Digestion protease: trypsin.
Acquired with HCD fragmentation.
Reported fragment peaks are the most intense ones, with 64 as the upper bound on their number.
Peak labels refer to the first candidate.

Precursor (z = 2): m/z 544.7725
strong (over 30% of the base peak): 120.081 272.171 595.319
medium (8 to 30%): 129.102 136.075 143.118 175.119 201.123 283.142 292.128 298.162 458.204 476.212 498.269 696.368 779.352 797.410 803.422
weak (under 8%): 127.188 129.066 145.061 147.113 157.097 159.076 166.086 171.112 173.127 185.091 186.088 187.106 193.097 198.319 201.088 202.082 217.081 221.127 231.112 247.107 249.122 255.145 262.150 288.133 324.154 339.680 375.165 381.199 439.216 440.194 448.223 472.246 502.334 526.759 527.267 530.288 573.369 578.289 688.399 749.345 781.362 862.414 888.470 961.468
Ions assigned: 175.119 = y1 +R, 272.171 = y2 +P, 498.269 = y4 +PE, 595.319 = y5 +P, 298.162 = y5^2, 696.368 = y6 +T, 797.410 = y7 +T, 145.061 = b2 +SG, 292.128 = b3 +F, 255.145 = y2-NH3, 578.289 = y5-NH3, 339.680 = y6-H2O^2, 375.165 = b4-H2O, 476.212 = b5-H2O, 221.127 = int FT-CO, 231.112 = int FT-H2O, 249.122 = int FT, 324.154 = int PPE, 120.081 = imm. F
Match: SGFTTPPEPR 0.99
Modifications: none
Formula: C48H73N13O16
Theoretical neutral mass: 1087.5298 Da
Precursor error: +0.6 ppm
Share of listed intensity explained: 61%
Bonds covered: 7 of 9
Precursor neutral mass: 1087.530 Da